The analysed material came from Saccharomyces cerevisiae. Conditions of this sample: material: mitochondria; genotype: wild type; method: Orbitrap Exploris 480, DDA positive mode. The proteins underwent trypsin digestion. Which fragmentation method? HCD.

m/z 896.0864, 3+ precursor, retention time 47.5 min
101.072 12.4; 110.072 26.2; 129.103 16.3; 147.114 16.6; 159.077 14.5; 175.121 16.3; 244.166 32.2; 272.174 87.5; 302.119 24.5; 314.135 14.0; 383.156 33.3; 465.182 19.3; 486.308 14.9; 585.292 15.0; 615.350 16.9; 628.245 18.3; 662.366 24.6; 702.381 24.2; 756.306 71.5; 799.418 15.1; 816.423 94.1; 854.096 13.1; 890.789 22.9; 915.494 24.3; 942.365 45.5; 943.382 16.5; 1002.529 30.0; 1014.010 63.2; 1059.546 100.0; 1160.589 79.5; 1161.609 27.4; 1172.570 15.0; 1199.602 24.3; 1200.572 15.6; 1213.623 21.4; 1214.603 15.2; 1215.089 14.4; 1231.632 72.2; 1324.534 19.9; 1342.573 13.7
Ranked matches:
  DAPGM(+15.99)YYQPSESIATGSVNSETIPR, probability 0.98
Modified residues: oxidation on M5
Molecular formula: C114H176N30O43S
Error: +5.4 ppm
Matched intensity: 69%
Protein: Large ribosomal subunit protein mL58 (MRPL20, P22354)
Ion assignments:
101.072 12.4 = imm Q; 110.072 26.2 = unassigned; 129.103 16.3 = unassigned; 147.114 16.6 = unassigned; 159.077 14.5 = a2; 175.121 16.3 = y1; 244.166 32.2 = unassigned; 272.174 87.5 = y2; 302.119 24.5 = internal PGM(+15.99); 314.135 14.0 = internal PSE; 383.156 33.3 = unassigned; 465.182 19.3 = internal PGM(+15.99)Y; 486.308 14.9 = y4; 585.292 15.0 = internal PSESIA; 615.350 16.9 = y5; 628.245 18.3 = internal PGM(+15.99)YY; 662.366 24.6 = unassigned; 702.381 24.2 = y6; 756.306 71.5 = internal PGM(+15.99)YYQ; 799.418 15.1 = unassigned; 816.423 94.1 = y7; 854.096 13.1 = unassigned; 890.789 22.9 = unassigned; 915.494 24.3 = y8; 942.365 45.5 = b8; 943.382 16.5 = unassigned; 1002.529 30.0 = y9; 1014.010 63.2 = unassigned; 1059.546 100.0 = y10; 1160.589 79.5 = y11; 1161.609 27.4 = unassigned; 1172.570 15.0 = unassigned; 1199.602 24.3 = unassigned; 1200.572 15.6 = unassigned; 1213.623 21.4 = y12-H2O; 1214.603 15.2 = y12-NH3; 1215.089 14.4 = unassigned; 1231.632 72.2 = y12; 1324.534 19.9 = b12-H2O; 1342.573 13.7 = unassigned